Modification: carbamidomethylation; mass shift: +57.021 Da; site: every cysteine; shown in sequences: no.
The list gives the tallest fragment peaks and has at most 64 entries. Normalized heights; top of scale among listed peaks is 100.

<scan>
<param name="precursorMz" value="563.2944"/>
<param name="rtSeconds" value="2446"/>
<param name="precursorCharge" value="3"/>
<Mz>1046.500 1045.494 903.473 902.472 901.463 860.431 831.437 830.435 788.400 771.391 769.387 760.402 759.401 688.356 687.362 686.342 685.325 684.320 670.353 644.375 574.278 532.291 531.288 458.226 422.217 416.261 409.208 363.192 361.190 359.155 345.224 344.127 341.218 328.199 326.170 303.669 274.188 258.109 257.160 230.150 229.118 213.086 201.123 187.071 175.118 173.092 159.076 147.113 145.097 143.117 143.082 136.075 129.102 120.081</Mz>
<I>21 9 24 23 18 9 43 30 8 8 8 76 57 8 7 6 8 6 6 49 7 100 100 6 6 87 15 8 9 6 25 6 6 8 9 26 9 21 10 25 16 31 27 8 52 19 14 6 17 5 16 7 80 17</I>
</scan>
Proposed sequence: TKMPDLTAADLDAAVR (0.99)
PTMs: none | Theoretical neutral mass: 1686.8611 Da | Precursor mass error: +0.2 ppm | Cleavages seen: 11 of 15 | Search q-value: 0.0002 | Precursor neutral mass: 1686.861 Da
Identified fragments: 143.082: int AA | 145.097: int TA-CO | 159.076: int AD-CO | 173.092: int TA | 175.118: y1 | 187.071: int AD | 201.123: int DL-CO | 213.086: int PD | 229.118: int DL | 230.150: b2 | 257.160: y2-NH3 | 258.109: int AAD | 274.188: y2 | 326.170: int PDL | 328.199: y3-NH3 | 344.127: int MPD | 345.224: y3 | 359.155: int TAAD | 361.190: b3 | 416.261: y4 | 531.288: y5 | 644.375: y6 | 759.401: y7 | 769.387: b7-H2O | 830.435: y8 | 901.463: y9

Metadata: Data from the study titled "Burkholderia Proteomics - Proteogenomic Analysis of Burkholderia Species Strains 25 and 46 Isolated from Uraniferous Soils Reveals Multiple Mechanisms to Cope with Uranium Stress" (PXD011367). organism=Burkholderia sp. H5.7(2011). Sample conditions: strain: SRS-46; genome: SAMN08567954; material: cells; treatment: untreated (no uranium); dose: 0 µM uranium; time: 1 day; medium: 4 M medium with 0.04% yeast extract. Proteolytic enzyme: trypsin. Acquisition was done on Q Exactive.